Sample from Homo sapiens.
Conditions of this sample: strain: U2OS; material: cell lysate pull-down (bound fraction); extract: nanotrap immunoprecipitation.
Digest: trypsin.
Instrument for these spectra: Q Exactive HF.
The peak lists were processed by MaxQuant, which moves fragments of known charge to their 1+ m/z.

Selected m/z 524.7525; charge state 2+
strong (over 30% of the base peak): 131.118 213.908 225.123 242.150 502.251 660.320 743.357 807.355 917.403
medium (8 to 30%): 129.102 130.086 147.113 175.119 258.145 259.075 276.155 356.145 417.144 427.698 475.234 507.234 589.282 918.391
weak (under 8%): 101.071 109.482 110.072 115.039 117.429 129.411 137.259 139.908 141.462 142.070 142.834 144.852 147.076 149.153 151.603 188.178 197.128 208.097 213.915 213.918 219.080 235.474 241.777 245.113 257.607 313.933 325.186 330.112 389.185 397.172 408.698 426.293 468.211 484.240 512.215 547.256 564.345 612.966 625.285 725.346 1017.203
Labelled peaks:
m/z 101.071: imm Q
m/z 129.102: y(1)-H2O
m/z 130.086: y(1)-NH3
m/z 147.113: y(1)
m/z 219.080: int. M[Oxidation]A
m/z 225.123: b(2)-NH3
m/z 242.150: b(2)
m/z 258.145: y(2)-H2O
m/z 276.155: y(2)
m/z 325.186: b(3)-CH4SO
m/z 356.145: int. PEE
m/z 389.185: b(3)
m/z 468.211: y(8)++
m/z 484.240: y(4)-H2O
m/z 502.251: y(4)
m/z 547.256: b(5)
m/z 589.282: y(5)
m/z 660.320: y(6)
m/z 743.357: y(7)-CH4SO
m/z 807.355: y(7)
m/z 917.403: y(8)-H2O
m/z 918.391: y(8)-NH3
First choice: LQM[Oxidation]ASPEEK, probability 99%
Calculated mass: 1047.4907 Da; Precursor mass error: -0.2 ppm; Matched intensity: 65%; Backbone bonds with an ion: 7 of 8; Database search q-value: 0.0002; Protein match: PCI domain-containing protein 2 (PCID2, Q5JVF3); Protein positions: 41-49; Protein's organism: Homo sapiens